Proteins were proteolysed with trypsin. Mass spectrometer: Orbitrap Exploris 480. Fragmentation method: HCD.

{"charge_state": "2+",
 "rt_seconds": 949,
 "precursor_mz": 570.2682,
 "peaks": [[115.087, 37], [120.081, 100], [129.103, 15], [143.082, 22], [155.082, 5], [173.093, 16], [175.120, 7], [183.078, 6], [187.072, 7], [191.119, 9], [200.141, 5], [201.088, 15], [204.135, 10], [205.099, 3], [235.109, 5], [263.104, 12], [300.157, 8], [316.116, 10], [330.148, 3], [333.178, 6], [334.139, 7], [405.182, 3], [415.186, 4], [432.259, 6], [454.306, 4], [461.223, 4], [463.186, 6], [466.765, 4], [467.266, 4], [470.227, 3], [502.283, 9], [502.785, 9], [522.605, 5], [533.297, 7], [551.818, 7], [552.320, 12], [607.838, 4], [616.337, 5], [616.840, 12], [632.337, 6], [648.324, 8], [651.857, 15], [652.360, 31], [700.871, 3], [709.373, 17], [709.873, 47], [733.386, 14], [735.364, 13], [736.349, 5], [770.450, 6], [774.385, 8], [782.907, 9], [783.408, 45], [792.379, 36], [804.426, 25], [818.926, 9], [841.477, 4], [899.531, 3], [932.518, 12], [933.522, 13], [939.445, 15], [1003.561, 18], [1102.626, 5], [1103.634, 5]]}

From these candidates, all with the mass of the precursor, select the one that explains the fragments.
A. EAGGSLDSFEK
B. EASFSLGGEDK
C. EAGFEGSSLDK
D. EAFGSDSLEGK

D
Matching the b and y ions to the spectrum gives 3 for A, 3 for B, 5 for C and 9 for D.

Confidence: 99%
Labelled peaks: imm(F) (120.081), y1-H2O (129.103), a2 (173.093), b2-H2O (183.078), b2 (201.088), y2 (204.135), int. LEG (300.157), b3-H2O (330.148), y3 (333.178), b4 (405.182), y9-H2O^2 (461.223), y9^2 (470.227), y5 (533.297), y6 (648.324), y8 (792.379), y9 (939.445)
Looks chimeric with: AAFDAEVAKATAEKER (3+), giving b2 (143.082), y1 (175.120), y3 (432.259), y5 (632.337), y6 (733.386), y7 (804.426), y8 (932.518), y9 (1003.561), y10 (1102.626)